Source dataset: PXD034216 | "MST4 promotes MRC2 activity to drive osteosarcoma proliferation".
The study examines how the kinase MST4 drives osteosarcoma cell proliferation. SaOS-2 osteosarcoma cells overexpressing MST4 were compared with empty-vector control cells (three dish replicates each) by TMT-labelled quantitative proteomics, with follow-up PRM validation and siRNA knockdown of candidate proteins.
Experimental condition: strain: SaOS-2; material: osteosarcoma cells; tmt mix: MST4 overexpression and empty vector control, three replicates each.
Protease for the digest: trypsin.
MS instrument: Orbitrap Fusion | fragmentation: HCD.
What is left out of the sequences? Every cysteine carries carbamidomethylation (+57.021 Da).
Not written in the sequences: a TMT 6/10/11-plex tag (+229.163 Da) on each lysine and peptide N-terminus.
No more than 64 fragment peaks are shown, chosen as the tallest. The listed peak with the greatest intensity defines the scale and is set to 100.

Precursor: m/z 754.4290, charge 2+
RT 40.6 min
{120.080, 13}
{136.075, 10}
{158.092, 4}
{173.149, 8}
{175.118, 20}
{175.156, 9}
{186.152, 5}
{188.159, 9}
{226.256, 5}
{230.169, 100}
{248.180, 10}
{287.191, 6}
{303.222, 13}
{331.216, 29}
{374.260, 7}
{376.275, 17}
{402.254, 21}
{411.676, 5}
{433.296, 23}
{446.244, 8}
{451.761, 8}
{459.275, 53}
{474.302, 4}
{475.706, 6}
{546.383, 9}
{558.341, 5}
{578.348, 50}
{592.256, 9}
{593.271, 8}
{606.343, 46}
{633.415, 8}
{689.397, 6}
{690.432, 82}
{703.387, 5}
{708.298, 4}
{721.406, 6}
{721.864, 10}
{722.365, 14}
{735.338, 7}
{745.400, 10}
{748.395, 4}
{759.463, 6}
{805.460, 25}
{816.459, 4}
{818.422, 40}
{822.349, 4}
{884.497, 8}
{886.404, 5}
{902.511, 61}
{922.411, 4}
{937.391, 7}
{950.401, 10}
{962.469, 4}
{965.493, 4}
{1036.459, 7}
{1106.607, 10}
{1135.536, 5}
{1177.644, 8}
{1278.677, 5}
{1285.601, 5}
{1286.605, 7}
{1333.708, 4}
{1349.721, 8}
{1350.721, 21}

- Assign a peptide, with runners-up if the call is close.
  TAGFPN(deam)GSLGK (0.99)

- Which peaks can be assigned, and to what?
  376.275 [y(1)], 433.296 [y(2)], 546.383 [y(3)], 633.415 [y(4)], 690.432 [y(5)], 805.460 [y(6)], 902.511 [y(7)], 451.761 [y(7)(2+)], 1106.607 [y(9)], 1177.644 [y(10)], 331.216 [b(1)], 402.254 [b(2)], 459.275 [b(3)], 606.343 [b(4)], 818.422 [b(6)], 962.469 [b(8)], 884.497 [y(7)-H2O], 303.222 [a(1)], 374.260 [a(2)], 578.348 [a(4)], 120.080 [imm. F], 230.169 [intact tag]

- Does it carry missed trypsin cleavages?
  It has none.

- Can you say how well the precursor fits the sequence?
  That is an error of -0.9 ppm, since the calculated m/z is 754.4297.

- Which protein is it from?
  G-protein coupled receptor family C group 5 member B (GPRC5B, Q9NZH0), residues 347 to 357.

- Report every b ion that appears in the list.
  b1, b2, b3, b4, b6 and b8.